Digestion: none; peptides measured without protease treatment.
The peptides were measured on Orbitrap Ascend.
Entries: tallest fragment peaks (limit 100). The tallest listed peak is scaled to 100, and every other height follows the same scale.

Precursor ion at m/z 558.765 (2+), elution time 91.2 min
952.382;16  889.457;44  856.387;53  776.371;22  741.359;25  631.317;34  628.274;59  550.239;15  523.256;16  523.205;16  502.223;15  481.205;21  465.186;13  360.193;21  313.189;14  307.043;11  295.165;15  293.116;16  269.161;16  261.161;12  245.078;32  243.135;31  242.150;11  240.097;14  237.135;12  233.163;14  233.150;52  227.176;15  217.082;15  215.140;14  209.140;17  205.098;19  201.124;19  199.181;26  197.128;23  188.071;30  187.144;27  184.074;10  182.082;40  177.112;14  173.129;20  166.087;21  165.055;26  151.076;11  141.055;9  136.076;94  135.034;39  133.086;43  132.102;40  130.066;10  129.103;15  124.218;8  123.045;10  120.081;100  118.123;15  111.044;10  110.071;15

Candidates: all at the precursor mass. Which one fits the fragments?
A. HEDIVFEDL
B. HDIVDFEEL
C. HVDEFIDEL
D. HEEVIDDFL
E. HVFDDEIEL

Pick C, HVDEFIDEL. The matched b and y ions number 2 for A, 2 for B, 6 for C, 1 for D and 3 for E.

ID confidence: 0.99
Identified fragments: 120.081 [imm. F], 628.274 [b5], 856.387 [b7], 132.102 [y1], 243.135 [y2-18], 741.359 [b6], 481.205 [b4], 209.140 [a2], 110.071 [imm. H], 237.135 [b2]